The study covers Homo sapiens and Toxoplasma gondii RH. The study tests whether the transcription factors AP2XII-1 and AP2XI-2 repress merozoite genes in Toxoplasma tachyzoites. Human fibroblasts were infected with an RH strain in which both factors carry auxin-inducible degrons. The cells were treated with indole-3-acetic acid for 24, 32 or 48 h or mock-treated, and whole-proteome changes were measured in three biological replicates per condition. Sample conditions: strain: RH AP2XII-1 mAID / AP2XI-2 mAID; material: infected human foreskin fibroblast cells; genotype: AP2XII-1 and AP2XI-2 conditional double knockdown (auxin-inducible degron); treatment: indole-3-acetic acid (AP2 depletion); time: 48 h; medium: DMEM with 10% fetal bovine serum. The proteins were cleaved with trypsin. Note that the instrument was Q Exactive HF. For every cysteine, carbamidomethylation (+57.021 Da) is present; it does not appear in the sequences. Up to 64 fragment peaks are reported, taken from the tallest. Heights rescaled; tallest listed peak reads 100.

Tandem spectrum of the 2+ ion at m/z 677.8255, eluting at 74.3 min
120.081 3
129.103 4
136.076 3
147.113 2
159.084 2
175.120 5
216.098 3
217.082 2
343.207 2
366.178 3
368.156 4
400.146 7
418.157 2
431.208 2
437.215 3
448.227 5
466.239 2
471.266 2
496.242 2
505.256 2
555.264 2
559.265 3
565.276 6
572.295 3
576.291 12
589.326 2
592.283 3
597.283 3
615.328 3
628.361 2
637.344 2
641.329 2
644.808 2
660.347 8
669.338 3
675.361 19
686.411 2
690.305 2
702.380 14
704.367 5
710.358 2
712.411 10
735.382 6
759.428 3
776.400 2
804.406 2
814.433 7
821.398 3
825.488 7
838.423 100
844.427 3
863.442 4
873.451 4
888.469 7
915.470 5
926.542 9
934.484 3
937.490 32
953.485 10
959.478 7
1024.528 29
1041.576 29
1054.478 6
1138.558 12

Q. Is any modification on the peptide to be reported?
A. Negative.

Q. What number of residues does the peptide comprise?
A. Length: 11 residues.

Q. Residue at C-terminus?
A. Arginine (R).

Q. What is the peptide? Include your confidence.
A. DTNSVYVQWSR (prob. 0.99)

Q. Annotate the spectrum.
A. 838.42 [y6], 937.49 [y7], 1024.53 [y8], 675.36 [y5], 1138.56 [y9], 576.29 [y4], 400.15 [b4-18], 175.12 [y1], 448.23 [y3], 216.10 [int(TN)], 136.08 [imm. Y], 559.27 [y4-17], 821.40 [y6-17], 431.21 [y3-17], 217.08 [b2], 418.16 [b4]

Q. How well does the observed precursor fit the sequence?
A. Error +3.8 ppm vs. calculated m/z 677.8229.

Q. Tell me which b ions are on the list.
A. b2 and b4.

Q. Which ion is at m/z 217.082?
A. Assignment for m/z 217.082: b2, i.e. the first 2 residues (DT), charge 1+.